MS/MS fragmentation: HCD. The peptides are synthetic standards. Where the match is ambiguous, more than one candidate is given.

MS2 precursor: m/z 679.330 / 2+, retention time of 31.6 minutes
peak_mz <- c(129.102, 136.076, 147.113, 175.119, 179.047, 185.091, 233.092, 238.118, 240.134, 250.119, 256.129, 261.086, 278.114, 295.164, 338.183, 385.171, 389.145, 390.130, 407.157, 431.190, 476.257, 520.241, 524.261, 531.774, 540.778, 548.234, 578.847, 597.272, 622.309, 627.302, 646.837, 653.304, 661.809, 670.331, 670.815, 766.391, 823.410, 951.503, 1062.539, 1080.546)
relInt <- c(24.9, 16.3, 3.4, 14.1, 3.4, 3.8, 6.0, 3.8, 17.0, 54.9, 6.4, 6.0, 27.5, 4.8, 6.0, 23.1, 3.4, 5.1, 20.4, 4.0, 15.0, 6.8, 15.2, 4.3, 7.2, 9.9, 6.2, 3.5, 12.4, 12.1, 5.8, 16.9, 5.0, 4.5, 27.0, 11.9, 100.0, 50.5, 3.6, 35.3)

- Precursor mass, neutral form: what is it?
  Computed: 1356.645 Da. Method: (m/z − 1.00728) × 2.

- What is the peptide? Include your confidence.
    NYEKGLEWYR: very high

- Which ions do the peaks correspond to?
  175.119 → y1 +R
338.183 → y2 +Y
524.261 → y3 +W
653.304 → y4 +E
766.391 → y5 +L
823.410 → y6 +G
951.503 → y7 +K
476.257 → y7 2+
1080.546 → y8 +E
540.778 → y8 2+
622.309 → y9 2+ +Y
278.114 → b2 +NY
407.157 → b3 +E
1062.539 → y8-H2O
531.774 → y8-H2O 2+
261.086 → b2-NH3
389.145 → b3-H2O
390.130 → b3-NH3
250.119 → a2
670.331 → prec-H2O 2+
670.815 → prec-NH3 2+
136.076 → imm. Y

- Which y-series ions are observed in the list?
  y1, y2, y3, y4, y5, y6, y7, y8 and y9.

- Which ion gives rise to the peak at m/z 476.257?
  Assignment for m/z 476.257: y7 2+, i.e. the last 7 residues (KGLEWYR), charge 2+.